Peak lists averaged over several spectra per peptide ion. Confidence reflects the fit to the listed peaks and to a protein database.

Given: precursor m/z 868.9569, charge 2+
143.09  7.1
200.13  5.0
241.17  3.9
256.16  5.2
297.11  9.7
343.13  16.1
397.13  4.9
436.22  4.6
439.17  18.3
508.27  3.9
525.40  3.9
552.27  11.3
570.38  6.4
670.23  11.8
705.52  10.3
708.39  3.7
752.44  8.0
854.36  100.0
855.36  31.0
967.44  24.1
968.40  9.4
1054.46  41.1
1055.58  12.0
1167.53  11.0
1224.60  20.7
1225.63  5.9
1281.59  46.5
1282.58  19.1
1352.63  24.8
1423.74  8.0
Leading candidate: LSLAAGGLSLPSYSDSAK 0.99
Mods: none
Chemical formula: C76H125N19O27
Marked peaks:
* 670.23 = y6
* 854.36 = y8
* 967.44 = y9
* 1054.46 = y10
* 1167.53 = y11
* 1224.60 = y12
* 1281.59 = y13
* 1352.63 = y14
* 1423.74 = y15
* 570.38 = b7
* 200.13 = y2-H2O
* 297.11 = b3-NH3
* 439.17 = b5-NH3
* 552.27 = b7-H2O
* 752.44 = b9-H2O
* 855.36 = y8 isotope
* 968.40 = y9 isotope
* 1055.58 = y10 isotope
* 1225.63 = y12 isotope
* 1282.58 = y13 isotope

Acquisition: In terms of species, the sample is from Zea mays. Fragmentation type: HCD. The fragment scans are low resolution (about ±0.5 m/z).